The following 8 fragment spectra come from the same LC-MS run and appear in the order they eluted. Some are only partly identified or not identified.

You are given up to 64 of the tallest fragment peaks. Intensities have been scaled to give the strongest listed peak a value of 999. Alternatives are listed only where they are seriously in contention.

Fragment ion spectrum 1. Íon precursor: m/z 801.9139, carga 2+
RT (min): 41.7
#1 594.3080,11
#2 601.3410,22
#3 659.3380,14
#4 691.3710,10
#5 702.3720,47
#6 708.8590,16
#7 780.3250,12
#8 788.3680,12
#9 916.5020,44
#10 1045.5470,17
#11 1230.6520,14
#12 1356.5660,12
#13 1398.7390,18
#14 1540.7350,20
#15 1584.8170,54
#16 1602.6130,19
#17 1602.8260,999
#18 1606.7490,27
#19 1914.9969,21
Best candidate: SVEGGKETLTPSELR - 90%
Mass error: -8.0 ppm | Explained intensity: 86% | Source protein: Protein S100-A14 (S100A14, Q9HCY8) | Order taken from the database: S1-V2, E3-G4, G5-K6, P11-R15
Assignments:
y5: 601.3410
y6: 702.3720
y8: 916.5020
y9: 1045.5470
y11: 1230.6520
y13++: 708.8590
b8: 788.3680
y13-H2O: 1398.7390
precursor: 1602.8260

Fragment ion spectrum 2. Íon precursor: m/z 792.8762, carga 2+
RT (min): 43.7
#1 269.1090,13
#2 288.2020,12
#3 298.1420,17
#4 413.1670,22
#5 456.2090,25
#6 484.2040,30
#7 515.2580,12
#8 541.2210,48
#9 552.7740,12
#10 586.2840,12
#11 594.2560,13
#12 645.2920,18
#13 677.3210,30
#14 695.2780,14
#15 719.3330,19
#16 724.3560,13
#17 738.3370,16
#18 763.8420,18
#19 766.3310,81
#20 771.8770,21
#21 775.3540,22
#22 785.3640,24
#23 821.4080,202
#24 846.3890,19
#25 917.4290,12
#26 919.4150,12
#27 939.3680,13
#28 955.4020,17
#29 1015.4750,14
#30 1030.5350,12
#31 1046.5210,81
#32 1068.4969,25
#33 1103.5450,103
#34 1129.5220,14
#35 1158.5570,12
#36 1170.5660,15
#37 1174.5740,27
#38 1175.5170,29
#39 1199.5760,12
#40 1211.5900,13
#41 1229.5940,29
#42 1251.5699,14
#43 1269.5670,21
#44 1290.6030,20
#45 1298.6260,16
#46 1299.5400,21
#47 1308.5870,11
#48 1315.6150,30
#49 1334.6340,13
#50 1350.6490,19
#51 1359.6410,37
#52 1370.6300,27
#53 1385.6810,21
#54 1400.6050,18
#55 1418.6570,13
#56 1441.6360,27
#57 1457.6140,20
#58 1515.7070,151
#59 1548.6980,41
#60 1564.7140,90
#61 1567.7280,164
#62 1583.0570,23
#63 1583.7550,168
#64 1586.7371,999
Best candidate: TLTNSLDREQASSY - 85%
Mass error: -3.1 ppm | Explained intensity: 7% | Source protein: Desmoglein-3 (DSG3, P32926) | Order taken from the database: T1-L2, N4-S5, D7-E9, S13-Y14
Assignments:
y2: 269.1090
y8: 955.4020
y9: 1068.4969
y11: 1269.5670
y12: 1370.6300
b9: 1030.5350
b10: 1158.5570
b11: 1229.5940
y11-H2O: 1251.5699
b11-H2O: 1211.5900
b12-H2O: 1298.6260
b13-H2O: 1385.6810

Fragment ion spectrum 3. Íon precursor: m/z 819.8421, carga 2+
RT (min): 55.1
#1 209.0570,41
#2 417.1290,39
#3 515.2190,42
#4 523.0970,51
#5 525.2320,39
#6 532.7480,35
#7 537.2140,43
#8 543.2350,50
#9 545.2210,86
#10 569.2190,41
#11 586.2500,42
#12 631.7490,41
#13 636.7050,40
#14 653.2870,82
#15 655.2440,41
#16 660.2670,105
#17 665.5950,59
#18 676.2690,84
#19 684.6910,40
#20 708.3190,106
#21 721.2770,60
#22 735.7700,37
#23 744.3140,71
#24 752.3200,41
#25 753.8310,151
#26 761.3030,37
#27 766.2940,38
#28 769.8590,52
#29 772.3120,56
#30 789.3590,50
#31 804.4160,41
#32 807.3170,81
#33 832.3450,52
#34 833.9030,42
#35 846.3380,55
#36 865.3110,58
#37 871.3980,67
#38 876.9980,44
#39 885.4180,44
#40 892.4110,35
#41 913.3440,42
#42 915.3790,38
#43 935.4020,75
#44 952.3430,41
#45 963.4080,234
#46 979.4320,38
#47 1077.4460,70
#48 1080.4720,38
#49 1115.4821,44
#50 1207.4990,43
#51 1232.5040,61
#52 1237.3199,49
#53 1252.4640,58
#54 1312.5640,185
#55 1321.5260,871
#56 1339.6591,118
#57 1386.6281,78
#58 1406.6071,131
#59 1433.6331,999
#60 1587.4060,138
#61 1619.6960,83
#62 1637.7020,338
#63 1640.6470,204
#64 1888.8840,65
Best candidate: GDRSEDFGVNEDLAD - 70%
Assignments:
y6: 676.2690
y8: 832.3450
y9: 979.4320
b5: 545.2210
b6: 660.2670
b7: 807.3170
b9: 963.4080
b10: 1077.4460
b12: 1321.5260
b8-H2O: 846.3380
b14-H2O++: 744.3140

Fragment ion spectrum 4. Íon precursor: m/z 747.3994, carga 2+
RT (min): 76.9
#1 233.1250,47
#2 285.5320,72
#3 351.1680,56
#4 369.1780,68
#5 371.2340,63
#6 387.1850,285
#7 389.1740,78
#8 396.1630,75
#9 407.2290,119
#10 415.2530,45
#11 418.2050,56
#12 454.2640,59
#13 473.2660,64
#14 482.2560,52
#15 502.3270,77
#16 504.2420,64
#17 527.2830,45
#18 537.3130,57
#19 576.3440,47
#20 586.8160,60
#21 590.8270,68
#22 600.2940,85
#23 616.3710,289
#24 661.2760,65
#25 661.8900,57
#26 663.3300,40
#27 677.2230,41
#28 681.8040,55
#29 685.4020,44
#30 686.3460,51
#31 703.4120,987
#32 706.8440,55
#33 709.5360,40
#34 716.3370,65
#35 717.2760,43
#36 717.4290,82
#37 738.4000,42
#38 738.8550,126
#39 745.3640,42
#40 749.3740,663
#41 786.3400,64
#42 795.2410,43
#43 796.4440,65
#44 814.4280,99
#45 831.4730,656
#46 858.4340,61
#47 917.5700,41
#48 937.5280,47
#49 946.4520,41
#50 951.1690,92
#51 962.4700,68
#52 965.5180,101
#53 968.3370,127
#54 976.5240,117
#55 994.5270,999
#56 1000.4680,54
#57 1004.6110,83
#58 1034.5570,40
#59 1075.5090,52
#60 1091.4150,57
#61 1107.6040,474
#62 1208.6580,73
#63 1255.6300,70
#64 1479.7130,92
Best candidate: GDLTLYQSNTILR - 99%
Mass error: -2.9 ppm | Explained intensity: 56% | Source protein: Glutathione S-transferase P (GSTP1, P09211) | Order taken from the database: G1-L3, T10-R13
Assignments:
y4: 502.3270
y5: 616.3710
y6: 703.4120
y7: 831.4730
y8: 994.5270
y9: 1107.6040
y10: 1208.6580
b4: 387.1850
b6: 663.3300
y6-H2O: 685.4020
y7-NH3: 814.4280
y7-H2O++: 407.2290
y8-H2O: 976.5240
b4-H2O: 369.1780
b5-H2O: 482.2560
b10-H2O: 1075.5090
precursor-H2O++: 738.4000

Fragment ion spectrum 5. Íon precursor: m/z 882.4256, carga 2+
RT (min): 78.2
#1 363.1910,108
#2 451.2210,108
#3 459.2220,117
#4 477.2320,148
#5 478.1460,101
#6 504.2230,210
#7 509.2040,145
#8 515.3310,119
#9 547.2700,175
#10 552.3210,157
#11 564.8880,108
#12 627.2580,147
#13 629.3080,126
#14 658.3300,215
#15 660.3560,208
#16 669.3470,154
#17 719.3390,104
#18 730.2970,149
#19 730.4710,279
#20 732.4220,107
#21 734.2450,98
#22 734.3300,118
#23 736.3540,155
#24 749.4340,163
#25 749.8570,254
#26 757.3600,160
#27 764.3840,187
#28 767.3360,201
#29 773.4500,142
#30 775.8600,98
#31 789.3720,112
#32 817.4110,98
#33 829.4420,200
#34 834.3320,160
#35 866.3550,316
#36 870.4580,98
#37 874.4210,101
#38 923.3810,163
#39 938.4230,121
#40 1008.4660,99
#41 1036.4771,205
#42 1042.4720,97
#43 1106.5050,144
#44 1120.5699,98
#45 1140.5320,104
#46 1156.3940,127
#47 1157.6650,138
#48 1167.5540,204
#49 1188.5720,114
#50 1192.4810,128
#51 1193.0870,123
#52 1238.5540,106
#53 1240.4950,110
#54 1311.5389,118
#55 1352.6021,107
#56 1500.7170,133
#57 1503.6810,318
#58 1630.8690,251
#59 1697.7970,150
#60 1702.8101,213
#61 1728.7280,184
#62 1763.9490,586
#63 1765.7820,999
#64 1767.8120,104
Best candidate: SGLEELVLSEM(ox)NSPSR - 35%
Assignments:
y8: 923.3810
y9: 1036.4771
b6: 629.3080

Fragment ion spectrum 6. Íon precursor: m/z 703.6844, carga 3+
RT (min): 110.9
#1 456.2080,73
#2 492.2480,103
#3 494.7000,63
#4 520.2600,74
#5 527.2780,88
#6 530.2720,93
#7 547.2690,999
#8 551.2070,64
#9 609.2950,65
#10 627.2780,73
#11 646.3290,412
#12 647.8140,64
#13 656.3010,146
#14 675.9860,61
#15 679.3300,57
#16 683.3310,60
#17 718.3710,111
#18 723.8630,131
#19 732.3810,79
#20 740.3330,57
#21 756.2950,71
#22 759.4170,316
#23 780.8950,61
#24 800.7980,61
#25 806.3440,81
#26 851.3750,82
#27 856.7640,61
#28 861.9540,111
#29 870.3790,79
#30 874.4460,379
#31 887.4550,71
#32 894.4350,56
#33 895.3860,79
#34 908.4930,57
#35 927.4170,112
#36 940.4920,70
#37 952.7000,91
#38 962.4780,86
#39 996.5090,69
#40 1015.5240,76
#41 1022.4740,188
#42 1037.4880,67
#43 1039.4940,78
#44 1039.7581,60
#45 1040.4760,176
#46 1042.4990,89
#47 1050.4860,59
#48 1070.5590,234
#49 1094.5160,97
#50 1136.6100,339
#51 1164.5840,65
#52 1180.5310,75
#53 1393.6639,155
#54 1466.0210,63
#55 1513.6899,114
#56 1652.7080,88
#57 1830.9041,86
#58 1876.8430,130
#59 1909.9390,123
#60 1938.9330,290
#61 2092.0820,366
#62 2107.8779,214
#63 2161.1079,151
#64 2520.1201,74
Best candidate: VASESVSLELPVDIVPDSTK plus an aluminium ion in place of three protons (+23.958 Da), site not determined - 40%
Assignments:
y5: 547.2690
y6: 646.3290
y7: 759.4170
y8: 874.4460
y10: 1070.5590
y16++: 861.9540
y18: 1938.9330
b10: 1039.4940
y10-NH3++: 527.2780
y19-H2O++: 996.5090
b5-H2O: 456.2080

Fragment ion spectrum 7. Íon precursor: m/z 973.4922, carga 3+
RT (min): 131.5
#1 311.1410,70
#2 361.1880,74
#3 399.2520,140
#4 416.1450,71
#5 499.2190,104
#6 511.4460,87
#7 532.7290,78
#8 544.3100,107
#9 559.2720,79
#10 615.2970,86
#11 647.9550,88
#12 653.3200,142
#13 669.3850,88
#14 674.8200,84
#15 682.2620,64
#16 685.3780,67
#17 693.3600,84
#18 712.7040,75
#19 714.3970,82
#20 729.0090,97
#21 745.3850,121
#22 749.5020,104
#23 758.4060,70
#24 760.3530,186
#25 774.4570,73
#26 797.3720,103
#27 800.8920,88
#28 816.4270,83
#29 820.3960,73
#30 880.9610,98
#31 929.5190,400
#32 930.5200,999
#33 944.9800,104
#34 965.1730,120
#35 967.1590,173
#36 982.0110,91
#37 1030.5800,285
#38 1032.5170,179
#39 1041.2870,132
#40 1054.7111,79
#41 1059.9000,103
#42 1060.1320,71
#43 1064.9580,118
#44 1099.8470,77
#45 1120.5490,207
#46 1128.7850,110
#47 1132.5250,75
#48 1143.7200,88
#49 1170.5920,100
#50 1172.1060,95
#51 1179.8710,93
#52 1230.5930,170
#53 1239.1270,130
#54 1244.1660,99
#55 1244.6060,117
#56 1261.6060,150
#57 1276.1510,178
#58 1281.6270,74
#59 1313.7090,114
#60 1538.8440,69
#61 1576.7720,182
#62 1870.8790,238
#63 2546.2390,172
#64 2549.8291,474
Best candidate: SGVISDTELQQALSN(deam)GTWTPFNPVTVR - 80%
Assignments:
y8: 929.5190
y14: 1576.7720
y16++: 880.9610
y17++: 944.9800
y23++: 1281.6270
b6: 559.2720
b18-H2O: 1870.8790

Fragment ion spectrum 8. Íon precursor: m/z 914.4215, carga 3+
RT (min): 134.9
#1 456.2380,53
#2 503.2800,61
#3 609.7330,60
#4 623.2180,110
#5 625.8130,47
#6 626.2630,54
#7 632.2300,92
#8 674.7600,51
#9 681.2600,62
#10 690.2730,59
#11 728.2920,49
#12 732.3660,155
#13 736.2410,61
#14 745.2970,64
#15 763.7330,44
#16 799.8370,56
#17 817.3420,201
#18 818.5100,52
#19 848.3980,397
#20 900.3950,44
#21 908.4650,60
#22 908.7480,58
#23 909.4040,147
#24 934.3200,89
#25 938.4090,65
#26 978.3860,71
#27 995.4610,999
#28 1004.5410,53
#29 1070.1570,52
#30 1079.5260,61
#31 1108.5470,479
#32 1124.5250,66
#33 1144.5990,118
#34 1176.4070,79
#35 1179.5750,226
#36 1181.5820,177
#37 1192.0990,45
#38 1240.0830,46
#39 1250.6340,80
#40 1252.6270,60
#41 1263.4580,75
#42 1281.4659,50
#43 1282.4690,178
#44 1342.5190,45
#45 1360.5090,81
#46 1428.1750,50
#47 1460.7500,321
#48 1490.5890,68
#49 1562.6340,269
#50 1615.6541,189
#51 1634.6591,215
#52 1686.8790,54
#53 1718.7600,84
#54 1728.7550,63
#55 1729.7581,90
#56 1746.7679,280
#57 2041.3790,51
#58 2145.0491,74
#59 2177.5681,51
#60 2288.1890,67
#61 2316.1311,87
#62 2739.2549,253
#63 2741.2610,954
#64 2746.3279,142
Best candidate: SSSFSDTLEESSPIAAIFDTENLEK, carrying an aluminium ion in place of three protons (+23.958 Da) at an undetermined site - 40%
Assignments:
y4: 503.2800
y7: 848.3980
y8: 995.4610
y9: 1108.5470
y10: 1179.5750
y11: 1250.6340
y11++: 625.8130
y13: 1460.7500
b7: 736.2410
b12: 1281.4659
b15: 1562.6340
b17: 1746.7679
b11-H2O: 1176.4070
b12-H2O: 1263.4580
b13-H2O: 1360.5090
b16-H2O: 1615.6541
b17-H2O: 1728.7550
a17: 1718.7600
precursor-NH3+++: 908.7480
b17-H2O isotope: 1729.7581

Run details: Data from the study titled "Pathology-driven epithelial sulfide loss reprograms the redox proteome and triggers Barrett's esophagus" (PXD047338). Sample: Homo sapiens. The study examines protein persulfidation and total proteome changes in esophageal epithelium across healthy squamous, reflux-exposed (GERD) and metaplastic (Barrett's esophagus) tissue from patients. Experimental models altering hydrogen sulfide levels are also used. Proteolytic enzyme: trypsin. These spectra were measured on timsTOF Pro 2.